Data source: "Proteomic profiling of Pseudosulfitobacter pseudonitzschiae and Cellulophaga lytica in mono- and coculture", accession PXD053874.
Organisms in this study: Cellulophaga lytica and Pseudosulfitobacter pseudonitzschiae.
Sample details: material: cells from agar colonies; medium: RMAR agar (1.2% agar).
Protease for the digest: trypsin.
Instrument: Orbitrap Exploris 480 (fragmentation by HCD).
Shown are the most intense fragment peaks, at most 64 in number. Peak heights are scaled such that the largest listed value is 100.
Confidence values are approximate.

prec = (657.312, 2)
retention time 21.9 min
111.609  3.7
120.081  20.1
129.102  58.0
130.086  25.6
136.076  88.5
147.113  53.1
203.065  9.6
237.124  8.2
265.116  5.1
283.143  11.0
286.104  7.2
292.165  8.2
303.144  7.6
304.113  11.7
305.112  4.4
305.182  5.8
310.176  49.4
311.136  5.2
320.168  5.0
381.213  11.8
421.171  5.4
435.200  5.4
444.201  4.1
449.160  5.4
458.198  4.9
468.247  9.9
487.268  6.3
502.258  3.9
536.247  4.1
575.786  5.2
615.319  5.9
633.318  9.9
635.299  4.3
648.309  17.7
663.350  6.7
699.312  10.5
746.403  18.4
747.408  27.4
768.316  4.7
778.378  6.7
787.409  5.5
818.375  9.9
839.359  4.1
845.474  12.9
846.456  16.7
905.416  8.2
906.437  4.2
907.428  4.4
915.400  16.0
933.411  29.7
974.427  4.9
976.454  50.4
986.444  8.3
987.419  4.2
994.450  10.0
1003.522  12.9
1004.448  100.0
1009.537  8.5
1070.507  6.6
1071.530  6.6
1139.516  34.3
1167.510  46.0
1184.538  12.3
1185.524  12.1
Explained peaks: 147.11 y1 +K, 310.18 y2 +Y, 381.21 y3 +A, 468.25 y4 +S, 615.32 y5 +F, 778.38 y6 +Y, 994.45 y8 +DT, 575.79 y9 2+ +R, 320.17 b2 +YR, 435.20 b3 +D, 536.25 b4 +T, 699.31 b5 +Y, 933.41 b7 +FS, 1004.45 b8 +A, 1167.51 b9 +Y, 129.10 y1-H2O, 130.09 y1-NH3, 292.17 y2-H2O, 303.14 b2-NH3, 915.40 b7-H2O, 986.44 b8-H2O, 987.42 b8-NH3, 905.42 a7, 976.45 a8, 1139.52 a9, 648.31 precursor-H2O 2+, 237.12 int. TY-CO, 265.12 int. TY, 120.08 Imm-F, 136.08 Imm-Y
Putative IDs:
- YRDTYFSAYK (prob. 0.99)
Theoretical neutral mass: 1312.6088 Da
Bonds covered: 9 of 9
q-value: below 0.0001
Protein: Acetate--CoA ligase (Celly_1908, F0RCN4)
Taxon: Cellulophaga lytica
Measured neutral mass: 1312.609 Da
Order taken from the database: none